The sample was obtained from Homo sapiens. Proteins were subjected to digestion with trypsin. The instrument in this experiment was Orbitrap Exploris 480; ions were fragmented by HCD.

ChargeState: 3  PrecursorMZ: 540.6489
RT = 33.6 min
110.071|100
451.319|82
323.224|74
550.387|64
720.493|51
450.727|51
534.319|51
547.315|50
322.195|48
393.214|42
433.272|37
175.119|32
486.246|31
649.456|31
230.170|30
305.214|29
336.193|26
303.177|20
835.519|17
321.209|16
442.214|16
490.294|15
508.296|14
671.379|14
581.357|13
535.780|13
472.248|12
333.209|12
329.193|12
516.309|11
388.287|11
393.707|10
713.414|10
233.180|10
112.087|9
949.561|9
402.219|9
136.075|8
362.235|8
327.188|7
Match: [TMTpro]-QTHNN[Deamidated]AVVK[TMTpro], probability 0.98
Mods: a TMTpro tag on the N-terminus, deamidation on N5 and a TMTpro tag on K9; Precursor mass error: -2.4 ppm; Intensity explained: 62%; Backbone bonds with an ion: 8 of 8; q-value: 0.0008; Species: Homo sapiens; Order not fixed by the main ion series: none
Ion assignments: imm. H 110.071, tag ion 305.214, b3-H2O²⁺ 327.188, b3²⁺ 336.193, b4²⁺ 393.214, b1 433.272, b5-NH3²⁺ 442.214, b5²⁺ 450.727, y1 451.319, b6²⁺ 486.246, b2-H2O 516.309, b2 534.319, b7²⁺ 535.780, y2 550.387, y3 649.456, b3 671.379, y4 720.493, y5 835.519, y6 949.561